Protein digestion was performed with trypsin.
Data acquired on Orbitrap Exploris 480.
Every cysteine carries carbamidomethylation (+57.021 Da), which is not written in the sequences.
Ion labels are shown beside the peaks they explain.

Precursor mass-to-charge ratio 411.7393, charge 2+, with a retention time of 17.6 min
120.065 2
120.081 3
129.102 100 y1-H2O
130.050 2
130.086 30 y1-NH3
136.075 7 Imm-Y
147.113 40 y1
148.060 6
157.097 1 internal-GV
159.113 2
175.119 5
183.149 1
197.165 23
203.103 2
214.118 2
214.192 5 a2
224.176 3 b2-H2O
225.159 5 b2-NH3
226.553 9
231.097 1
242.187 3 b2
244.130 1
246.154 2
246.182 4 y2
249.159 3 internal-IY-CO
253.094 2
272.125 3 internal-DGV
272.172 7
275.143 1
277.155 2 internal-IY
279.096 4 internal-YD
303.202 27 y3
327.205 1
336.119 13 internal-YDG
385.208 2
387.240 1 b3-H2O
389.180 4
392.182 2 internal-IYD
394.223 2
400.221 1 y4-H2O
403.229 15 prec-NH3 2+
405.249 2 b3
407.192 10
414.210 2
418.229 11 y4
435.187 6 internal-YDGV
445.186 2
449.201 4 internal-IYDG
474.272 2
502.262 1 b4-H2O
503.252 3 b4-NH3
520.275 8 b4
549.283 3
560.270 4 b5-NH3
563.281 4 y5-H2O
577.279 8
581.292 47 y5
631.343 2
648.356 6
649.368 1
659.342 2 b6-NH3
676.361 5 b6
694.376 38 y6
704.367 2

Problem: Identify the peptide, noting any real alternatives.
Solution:
1) KIYDGVK	confident